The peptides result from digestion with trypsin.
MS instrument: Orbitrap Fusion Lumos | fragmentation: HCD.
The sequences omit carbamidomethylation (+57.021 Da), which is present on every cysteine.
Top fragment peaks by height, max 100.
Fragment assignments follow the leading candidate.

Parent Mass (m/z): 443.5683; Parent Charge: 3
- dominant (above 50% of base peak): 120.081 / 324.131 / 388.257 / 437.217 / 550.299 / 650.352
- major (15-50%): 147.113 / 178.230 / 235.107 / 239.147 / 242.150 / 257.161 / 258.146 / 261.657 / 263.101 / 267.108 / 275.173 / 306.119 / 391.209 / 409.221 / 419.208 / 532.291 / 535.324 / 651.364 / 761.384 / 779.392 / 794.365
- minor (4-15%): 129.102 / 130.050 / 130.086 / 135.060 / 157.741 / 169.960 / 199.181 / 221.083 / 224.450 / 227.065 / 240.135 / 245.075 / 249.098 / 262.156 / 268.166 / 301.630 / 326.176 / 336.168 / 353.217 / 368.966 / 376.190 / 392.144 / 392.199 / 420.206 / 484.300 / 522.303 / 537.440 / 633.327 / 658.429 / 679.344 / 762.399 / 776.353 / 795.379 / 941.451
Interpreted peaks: 147.11: y1 +K, 275.17: y2 +Q, 388.26: y3 +L, 535.32: y4 +F, 268.17: y4++, 650.35: y5 +D, 779.39: y6 +E, 267.11: b2 +EH, 324.13: b3 +G, 437.22: b4 +L, 550.30: b5 +L, 679.34: b6 +E, 794.37: b7 +D, 941.45: b8 +F, 129.10: y1-H2O, 130.09: y1-NH3, 257.16: y2-H2O, 258.15: y2-NH3, 633.33: y5-NH3, 761.38: y6-H2O, 249.10: b2-H2O, 306.12: b3-H2O, 419.21: b4-H2O, 532.29: b5-H2O, 776.35: b7-H2O, 409.22: a4, 522.30: a5, 227.07: int. ED-H2O, 235.11: int. DF-CO, 242.15: int. LQ, 245.08: int. ED, 263.10: int. DF, 376.19: int. DFL, 392.14: int. EDF, 120.08: imm. F
Peptide matches:
#1 EHGLLEDFLQK (0.99)
PTMs: none; Elemental formula: C60H93N15O19; Calculated mass: 1327.6772 Da; Mass error: +4.4 ppm; Bonds covered: 9 of 10; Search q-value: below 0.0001; Measured neutral mass: 1327.683 Da; Residues whose order the peaks leave open: E1-H2